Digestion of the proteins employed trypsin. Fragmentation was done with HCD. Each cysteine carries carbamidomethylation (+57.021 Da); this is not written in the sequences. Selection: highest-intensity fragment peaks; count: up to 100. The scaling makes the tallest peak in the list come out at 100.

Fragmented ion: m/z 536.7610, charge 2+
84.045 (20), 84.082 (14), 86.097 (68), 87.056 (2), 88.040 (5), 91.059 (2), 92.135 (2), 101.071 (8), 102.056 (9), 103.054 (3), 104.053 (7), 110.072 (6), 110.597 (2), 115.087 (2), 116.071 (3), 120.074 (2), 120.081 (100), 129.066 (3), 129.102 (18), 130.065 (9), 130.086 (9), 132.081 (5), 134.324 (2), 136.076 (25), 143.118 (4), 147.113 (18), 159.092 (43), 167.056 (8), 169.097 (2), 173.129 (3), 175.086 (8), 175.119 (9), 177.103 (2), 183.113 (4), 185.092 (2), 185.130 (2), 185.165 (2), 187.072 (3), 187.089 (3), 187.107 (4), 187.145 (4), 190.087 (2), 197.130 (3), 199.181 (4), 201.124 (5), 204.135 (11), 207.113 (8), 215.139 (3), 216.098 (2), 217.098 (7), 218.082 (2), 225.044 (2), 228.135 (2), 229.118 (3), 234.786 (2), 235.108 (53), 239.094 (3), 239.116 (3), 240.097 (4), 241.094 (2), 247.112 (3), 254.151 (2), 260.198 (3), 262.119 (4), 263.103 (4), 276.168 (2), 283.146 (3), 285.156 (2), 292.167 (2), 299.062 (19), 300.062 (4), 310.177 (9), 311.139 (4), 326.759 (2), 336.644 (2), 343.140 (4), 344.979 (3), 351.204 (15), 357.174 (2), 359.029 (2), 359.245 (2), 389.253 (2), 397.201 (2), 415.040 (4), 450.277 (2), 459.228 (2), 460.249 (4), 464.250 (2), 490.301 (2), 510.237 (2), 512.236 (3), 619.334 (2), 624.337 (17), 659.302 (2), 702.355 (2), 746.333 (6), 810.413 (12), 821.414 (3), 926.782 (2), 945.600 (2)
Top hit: DFWSSVFGK [near certain]
Modified residues: none; Molecular formula: C52H69N11O14; Calculated monoisotopic mass: 1071.5025 Da; Matched intensity: 45%; Bonds covered: 6 of 8; Observed mass: 1071.507 Da; Order taken from the database: D1-F2
Peak assignments: y1 = 147.113; y2 = 204.135; y3 = 351.204; y4 = 450.277; y6 = 624.337; y7 = 810.413; b2 = 263.103; y1-H2O = 129.102; y1-NH3 = 130.086; y2-NH3 = 187.107; y7-NH3++ = 397.201; a1 = 88.040; a2 = 235.108; imm. K-NH3 = 84.082; imm. F = 120.081; imm. W = 159.092